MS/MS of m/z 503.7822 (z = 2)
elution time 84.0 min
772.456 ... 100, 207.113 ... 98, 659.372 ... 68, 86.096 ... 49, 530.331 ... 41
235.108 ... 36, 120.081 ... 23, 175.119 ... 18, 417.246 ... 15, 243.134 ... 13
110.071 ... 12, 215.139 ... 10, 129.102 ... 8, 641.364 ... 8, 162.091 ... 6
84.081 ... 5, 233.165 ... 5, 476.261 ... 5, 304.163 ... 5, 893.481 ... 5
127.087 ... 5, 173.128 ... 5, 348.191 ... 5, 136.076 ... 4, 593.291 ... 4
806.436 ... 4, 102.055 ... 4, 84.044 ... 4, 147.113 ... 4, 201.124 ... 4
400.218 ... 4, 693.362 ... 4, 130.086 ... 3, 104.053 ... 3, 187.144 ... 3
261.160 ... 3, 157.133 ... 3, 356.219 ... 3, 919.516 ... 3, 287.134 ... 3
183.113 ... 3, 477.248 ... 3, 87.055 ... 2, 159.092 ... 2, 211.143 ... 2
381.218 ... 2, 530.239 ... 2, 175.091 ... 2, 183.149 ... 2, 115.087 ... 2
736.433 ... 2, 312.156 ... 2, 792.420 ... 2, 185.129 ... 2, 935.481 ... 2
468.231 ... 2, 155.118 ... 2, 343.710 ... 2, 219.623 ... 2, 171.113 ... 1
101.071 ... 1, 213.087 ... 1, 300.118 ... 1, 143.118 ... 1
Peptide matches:
1) SFLEILER: 99%
Formula: C46H75N11O14 | Monoisotopic mass: 1005.5495 Da | Precursor mass error: +0.3 ppm | Cleavages seen: 6 of 7 | Protein: Uncharacterized protein (TGME49_267090, S8GGK0) | Neutral mass: 1005.550 Da | Order taken from the database: S1-F2
Peak labels: {"imm E-H2O": 84.044, "imm L/I": 86.096, "imm E": 102.055, "imm F": 120.081, "y1": 175.119, "a2": 207.113, "internal LE-CO": 215.139, "internal FL-CO": 233.165, "b2": 235.108, "internal LE": 243.134, "internal FL": 261.160, "y2-NH3": 287.134, "y2": 304.163, "b3": 348.191, "internal LEI": 356.219, "y3-NH3": 400.218, "y3": 417.246, "y4": 530.331, "y5-H2O": 641.364, "y5": 659.372, "y6": 772.456}

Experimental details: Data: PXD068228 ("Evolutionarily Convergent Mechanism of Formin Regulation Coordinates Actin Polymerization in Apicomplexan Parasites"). Sample source (organism): Toxoplasma gondii ME49. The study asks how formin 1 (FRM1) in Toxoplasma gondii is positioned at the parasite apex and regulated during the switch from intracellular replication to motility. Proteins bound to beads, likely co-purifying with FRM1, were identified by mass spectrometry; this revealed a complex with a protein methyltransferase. The sample: strain: ME49; extract: in-gel tryptic digest. The proteins had been digested by trypsin. Spectra were acquired on Orbitrap Eclipse.